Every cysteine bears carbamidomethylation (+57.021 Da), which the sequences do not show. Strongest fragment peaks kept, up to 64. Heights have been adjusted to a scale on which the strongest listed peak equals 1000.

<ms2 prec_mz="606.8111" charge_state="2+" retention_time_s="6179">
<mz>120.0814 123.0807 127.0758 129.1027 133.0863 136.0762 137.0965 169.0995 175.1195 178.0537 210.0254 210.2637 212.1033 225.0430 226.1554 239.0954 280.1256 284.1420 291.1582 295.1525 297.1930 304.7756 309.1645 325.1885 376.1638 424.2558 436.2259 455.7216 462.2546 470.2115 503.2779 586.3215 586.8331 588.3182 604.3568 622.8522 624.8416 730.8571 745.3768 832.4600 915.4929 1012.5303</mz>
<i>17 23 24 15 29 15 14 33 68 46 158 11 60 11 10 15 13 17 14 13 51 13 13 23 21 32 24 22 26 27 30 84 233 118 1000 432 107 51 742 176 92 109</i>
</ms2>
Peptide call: EAPAVPWWTR
Chance of being right: 95%
Formula: C58H81N15O14
Calculated monoisotopic mass: 1211.6087 Da
Precursor error: -0.9 ppm
Bond coverage: 5 of 9
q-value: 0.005
Protein: AB hydrolase-1 domain-containing protein (CHLRE_01g000300v5, A0A2K3E4S1)
Residues: 113-122
Taxon: Chlamydomonas reinhardtii
Annotation: 175.12 -> y1+, 280.13 -> b3-H2O+, 462.25 -> y3+, 745.38 -> y5+, 915.49 -> y7+, 1012.53 -> y8+

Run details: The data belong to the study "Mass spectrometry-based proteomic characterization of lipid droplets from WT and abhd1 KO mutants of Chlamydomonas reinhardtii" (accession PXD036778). Taxon: Chlamydomonas reinhardtii. Experimental condition: material: isolated lipid droplets; treatment: nitrogen starvation; genotype: abhd1-1 knockout. The digesting enzyme was trypsin. The measurements were made on Q Exactive HF.